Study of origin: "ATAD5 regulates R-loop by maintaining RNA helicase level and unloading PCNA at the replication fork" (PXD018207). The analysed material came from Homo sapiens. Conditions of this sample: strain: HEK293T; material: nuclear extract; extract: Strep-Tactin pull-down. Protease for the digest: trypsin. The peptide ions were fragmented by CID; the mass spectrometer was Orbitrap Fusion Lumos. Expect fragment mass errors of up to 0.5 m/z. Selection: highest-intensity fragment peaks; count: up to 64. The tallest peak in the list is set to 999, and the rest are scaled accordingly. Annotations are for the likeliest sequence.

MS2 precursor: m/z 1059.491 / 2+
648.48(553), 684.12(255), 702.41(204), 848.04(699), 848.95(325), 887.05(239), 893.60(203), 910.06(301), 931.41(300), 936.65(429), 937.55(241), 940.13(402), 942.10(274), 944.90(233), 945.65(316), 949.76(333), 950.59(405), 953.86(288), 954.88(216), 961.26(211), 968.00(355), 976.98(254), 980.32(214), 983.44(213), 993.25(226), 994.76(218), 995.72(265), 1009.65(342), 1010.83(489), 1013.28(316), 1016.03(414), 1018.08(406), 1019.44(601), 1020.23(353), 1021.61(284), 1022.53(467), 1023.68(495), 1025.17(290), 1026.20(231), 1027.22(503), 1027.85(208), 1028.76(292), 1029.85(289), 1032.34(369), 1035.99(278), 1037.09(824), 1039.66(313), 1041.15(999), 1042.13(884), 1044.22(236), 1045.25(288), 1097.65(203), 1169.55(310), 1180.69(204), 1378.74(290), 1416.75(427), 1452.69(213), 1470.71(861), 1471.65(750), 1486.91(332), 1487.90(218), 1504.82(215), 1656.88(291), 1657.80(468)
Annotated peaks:
m/z 648.48: y6
m/z 949.76: y9
m/z 1416.75: y13
m/z 1657.80: y16
m/z 702.41: b8
m/z 1169.55: b12
m/z 1470.71: b15
m/z 1656.88: b17
m/z 684.12: b8-H2O
m/z 1452.69: b15-H2O
m/z 1471.65: b15 isotope
Assignment: SGGVC(+57.02)GPSPPC(+57.02)ITTVSVNESL
Match confidence: likely
Alternative assignments: none found
Measured neutral mass: 2116.967 Da